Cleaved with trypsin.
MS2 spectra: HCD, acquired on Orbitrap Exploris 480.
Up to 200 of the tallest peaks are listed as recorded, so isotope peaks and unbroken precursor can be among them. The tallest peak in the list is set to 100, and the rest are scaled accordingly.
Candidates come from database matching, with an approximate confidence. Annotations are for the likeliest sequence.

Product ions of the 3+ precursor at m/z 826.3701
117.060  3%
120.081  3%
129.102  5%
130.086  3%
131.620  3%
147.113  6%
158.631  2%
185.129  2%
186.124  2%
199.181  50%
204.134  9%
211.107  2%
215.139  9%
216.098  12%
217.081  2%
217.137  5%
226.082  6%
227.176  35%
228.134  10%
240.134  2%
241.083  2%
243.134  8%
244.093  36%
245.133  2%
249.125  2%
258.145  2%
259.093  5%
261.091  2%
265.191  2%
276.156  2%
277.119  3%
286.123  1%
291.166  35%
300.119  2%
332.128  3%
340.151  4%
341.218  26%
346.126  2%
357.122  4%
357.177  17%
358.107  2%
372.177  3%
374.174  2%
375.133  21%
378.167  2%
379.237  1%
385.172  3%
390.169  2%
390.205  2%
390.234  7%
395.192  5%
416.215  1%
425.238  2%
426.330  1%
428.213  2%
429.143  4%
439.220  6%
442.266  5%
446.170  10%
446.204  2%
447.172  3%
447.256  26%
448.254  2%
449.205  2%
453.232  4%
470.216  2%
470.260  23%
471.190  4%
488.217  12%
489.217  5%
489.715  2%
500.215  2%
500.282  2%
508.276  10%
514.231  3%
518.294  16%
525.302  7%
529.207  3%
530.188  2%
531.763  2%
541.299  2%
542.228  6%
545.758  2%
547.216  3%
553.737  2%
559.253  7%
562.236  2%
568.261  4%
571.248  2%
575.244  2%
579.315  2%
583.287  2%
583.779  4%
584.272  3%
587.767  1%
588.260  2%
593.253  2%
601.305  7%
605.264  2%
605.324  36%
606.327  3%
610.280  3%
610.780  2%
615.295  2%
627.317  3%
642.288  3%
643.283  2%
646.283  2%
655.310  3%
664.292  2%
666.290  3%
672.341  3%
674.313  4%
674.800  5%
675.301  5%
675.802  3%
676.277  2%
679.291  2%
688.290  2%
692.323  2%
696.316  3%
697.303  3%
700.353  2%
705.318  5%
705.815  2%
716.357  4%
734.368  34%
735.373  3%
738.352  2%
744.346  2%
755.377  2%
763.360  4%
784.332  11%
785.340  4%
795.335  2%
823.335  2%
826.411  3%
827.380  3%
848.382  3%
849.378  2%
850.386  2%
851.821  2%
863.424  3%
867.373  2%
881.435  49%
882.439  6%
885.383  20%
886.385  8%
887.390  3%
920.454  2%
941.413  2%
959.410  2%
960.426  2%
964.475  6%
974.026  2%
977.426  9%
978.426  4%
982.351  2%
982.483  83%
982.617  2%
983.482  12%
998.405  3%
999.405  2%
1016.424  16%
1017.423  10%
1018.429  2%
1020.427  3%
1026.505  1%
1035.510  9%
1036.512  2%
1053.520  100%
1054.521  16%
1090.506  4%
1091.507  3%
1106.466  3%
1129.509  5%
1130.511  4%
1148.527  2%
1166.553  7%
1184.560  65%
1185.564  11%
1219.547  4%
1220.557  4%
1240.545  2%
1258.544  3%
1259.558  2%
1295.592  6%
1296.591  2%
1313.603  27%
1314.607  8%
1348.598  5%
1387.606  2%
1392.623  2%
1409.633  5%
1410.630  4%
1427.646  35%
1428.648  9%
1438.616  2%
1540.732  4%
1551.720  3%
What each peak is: 147.113 -> y1; 276.156 -> y2; 439.220 -> y3; 568.261 -> y4; 697.303 -> y5; 784.332 -> y6; 885.383 -> y7; 1016.424 -> y8; 1129.509 -> y9; 1258.544 -> y10; 243.134 -> b2; 390.169 -> b3; 605.264 -> b5; 848.382 -> b7; 977.426 -> b8; 1090.506 -> b9; 545.758 -> b9++; 1219.547 -> b10; 610.280 -> b10++; 1348.598 -> b11; 674.800 -> b11++; 129.102 -> y1-H2O; 130.086 -> y1-NH3; 258.145 -> y2-H2O; 211.107 -> y3-H2O++; 679.291 -> y5-H2O; 340.151 -> y5-H2O++; 867.373 -> y7-H2O; 998.405 -> y8-H2O; 1240.545 -> y10-H2O; 959.410 -> b8-H2O; 1026.505 -> b9-CH4SO; 666.290 -> b11-NH3++; 215.139 -> a2; 610.780 -> b10++ isotope; 675.301 -> b11++ isotope; 675.802 -> b11++ 2nd isotope; 785.340 -> y6 isotope; 849.378 -> b7 isotope; 886.385 -> y7 isotope; 887.390 -> y7 2nd isotope; 978.426 -> b8 isotope; 999.405 -> y8-H2O isotope; 1017.423 -> y8 isotope; 1018.429 -> y8 2nd isotope; 1091.507 -> b9 isotope; 1130.511 -> y9 isotope; 1220.557 -> b10 isotope; 1259.558 -> y10 isotope
Hits:
  IEM[Oxidation]TNKDELEELMTSEEYEK [strong]
Chemical formula: C103H165N23O43S2
Monoisotopic mass: 2476.0873 Da
Matched intensity: 16%
Precursor neutral mass: 2476.088 Da